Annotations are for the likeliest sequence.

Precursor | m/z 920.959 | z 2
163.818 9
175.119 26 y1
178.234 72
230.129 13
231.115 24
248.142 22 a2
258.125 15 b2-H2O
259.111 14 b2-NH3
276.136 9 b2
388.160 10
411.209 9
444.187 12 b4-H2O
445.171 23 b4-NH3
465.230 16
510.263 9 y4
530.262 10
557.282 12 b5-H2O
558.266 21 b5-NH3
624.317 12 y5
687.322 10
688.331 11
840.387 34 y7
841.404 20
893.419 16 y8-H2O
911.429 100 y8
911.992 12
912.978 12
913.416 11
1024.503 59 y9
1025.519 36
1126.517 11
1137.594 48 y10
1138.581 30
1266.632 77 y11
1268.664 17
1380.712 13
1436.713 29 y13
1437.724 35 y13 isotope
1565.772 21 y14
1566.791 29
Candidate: QFEGIELIASENFTSR (confidence 0.99)
Modified residues: none | Formula: C81H125N21O28 | Bond coverage: 10 of 15 | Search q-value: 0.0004 | Precursor neutral mass: 1839.903 Da | Order not fixed by the main ion series: Q1-F2, G4-I5, S10-E11, F13-S15

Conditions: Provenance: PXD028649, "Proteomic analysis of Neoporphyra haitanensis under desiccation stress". Origin (species): Pyropia haitanensis. The sample: material: thalli; treatment: desiccation to 5% relative water content. For digestion, trypsin was used. MS/MS on Orbitrap Fusion Lumos, fragmentation by HCD.